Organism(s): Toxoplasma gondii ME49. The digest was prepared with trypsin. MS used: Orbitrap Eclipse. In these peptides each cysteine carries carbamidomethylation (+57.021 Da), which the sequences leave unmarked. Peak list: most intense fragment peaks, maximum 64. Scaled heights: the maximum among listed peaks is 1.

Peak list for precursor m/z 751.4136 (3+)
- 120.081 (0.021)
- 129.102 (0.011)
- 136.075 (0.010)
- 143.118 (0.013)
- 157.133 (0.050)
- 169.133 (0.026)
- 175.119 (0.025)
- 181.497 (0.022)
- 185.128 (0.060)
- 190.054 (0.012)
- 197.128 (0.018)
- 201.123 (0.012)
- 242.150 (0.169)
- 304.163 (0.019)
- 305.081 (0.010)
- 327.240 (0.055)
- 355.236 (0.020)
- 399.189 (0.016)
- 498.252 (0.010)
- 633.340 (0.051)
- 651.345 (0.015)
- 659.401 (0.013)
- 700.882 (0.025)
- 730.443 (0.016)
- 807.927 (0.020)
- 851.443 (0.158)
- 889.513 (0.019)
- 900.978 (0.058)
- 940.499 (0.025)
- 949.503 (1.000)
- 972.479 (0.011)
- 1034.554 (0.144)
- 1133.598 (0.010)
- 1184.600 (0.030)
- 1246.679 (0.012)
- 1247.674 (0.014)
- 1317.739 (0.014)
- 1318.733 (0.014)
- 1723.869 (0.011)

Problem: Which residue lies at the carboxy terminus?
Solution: R, arginine.

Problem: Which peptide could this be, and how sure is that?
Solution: ALGLPVSDVVQAISIAEREER
Assignment confidence: 0.99
Alternatives: -

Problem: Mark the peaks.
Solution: [(949.50, "y17²⁺"), (242.15, "b3"), (851.44, "y15²⁺"), (1034.55, "y19²⁺"), (185.13, "b2"), (900.98, "y16²⁺"), (327.24, "a4"), (157.13, "a2"), (169.13, "int(PV-CO)"), (940.50, "y17-H2O²⁺"), (700.88, "y12²⁺"), (175.12, "y1"), (807.93, "y14²⁺"), (355.24, "b4"), (304.16, "y2"), (197.13, "int(PV)"), (399.19, "int(PVSD)"), (651.35, "y11²⁺"), (201.12, "int(IS)"), (972.48, "y8-NH3")]

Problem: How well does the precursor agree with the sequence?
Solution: Calculated m/z: 751.4130; error: +0.8 ppm.